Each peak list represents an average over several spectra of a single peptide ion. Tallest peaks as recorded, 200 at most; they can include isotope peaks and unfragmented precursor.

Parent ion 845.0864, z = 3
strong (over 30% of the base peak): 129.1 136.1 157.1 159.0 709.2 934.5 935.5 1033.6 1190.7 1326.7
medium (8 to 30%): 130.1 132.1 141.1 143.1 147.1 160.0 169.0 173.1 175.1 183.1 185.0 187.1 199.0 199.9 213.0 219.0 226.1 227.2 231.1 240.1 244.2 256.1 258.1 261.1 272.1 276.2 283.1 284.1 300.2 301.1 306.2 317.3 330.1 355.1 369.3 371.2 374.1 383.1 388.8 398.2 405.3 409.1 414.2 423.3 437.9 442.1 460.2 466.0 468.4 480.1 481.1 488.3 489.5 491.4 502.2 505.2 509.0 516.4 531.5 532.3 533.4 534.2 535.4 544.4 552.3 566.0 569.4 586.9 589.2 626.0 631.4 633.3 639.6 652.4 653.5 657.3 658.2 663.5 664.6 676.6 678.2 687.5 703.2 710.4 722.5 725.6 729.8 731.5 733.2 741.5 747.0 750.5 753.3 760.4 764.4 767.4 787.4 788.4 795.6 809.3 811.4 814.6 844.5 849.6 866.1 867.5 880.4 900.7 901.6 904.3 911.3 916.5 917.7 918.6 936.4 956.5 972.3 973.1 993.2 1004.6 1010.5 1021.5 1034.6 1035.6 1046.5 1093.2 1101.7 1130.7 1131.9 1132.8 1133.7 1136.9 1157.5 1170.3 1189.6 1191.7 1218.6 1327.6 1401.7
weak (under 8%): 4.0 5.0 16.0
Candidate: AALWFWMNSVHGVVPQ[+0.9840]GFGATTR (85%); AALWFWMN[+0.9840]SVHGVVPQGFGATTR (15%)
Too few site-determining ions to place the modification firmly.
Chemical formula: C118H169N31O30S | Calculated mass: 2532.2372 Da | Bonds covered: 15 of 22 | Source protein: Endochitinase B (CHIB, P29023) | Species: Zea mays
Peak identities under the best match: 159.0: imm(W) | 935.5: y9 | 709.2: y7 | 1190.7: y12 | 157.1: y1-H2O | 1046.5: y19++ | 256.1: b3 | 175.1: y1 | 664.6: y13++ | 936.4: y9 13C | 143.1: b2 | 442.1: b4 | 973.1: y18++ | 710.4: y7 13C | 276.2: y2 | 1133.7: y11 | 814.6: y16++ | 750.5: b13++ | 1191.7: y12 13C | 652.4: y6 | 505.2: y5

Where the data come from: Source organism: Zea mays. Fragmentation = HCD. MS2 resolution: low (0.5 m/z tolerance).